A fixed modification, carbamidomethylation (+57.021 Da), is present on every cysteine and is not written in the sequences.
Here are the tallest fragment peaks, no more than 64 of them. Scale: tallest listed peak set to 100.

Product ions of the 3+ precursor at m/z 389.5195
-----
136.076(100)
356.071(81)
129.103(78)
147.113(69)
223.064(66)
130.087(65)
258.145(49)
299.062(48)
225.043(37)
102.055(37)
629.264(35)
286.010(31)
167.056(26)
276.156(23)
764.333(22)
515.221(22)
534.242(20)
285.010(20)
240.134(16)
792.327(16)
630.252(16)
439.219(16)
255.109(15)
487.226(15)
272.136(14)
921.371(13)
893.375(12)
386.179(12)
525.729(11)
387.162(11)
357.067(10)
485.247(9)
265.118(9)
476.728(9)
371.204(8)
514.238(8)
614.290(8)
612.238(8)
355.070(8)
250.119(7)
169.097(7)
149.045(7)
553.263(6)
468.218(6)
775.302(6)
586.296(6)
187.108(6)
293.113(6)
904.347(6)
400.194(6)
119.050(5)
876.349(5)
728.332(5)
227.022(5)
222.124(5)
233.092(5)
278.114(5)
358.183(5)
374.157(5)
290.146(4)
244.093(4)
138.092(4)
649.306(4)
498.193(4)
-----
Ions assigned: 102.055: immonium E, 129.103: y1-H2O, 130.087: y1-NH3, 136.076: immonium Y, 147.113: y1, 187.108: a2, 258.145: y2-H2O, 276.156: y2, 371.204: b3, 386.179: internal DRN, 400.194: internal RNE, 439.219: y3, 468.218: b4-NH3, 476.728: y7++, 485.247: b4, 514.238: internal RNEN, 515.221: internal DRNE, 525.729: y8-NH3++, 534.242: y8++, 553.263: y4, 586.296: a5, 614.290: b5, 728.332: b6
First choice: VDRNENYEK (almost certain, 99%)
Theoretical neutral mass: 1165.5364 Da; Share of listed intensity explained: 48%; Backbone bonds with an ion: 8 of 8; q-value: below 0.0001; Protein: Fatty acid-binding protein, intestinal (Fabp2, P55050); Protein's organism: Mus musculus; Measured neutral mass: 1165.537 Da; Order not fixed by the main ion series: none

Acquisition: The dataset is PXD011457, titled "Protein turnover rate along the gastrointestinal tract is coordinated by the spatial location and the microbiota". Derived from Mus musculus. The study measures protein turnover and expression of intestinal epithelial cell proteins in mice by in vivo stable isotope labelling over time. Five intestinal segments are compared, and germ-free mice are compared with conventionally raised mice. Digest: trypsin. These are HCD spectra.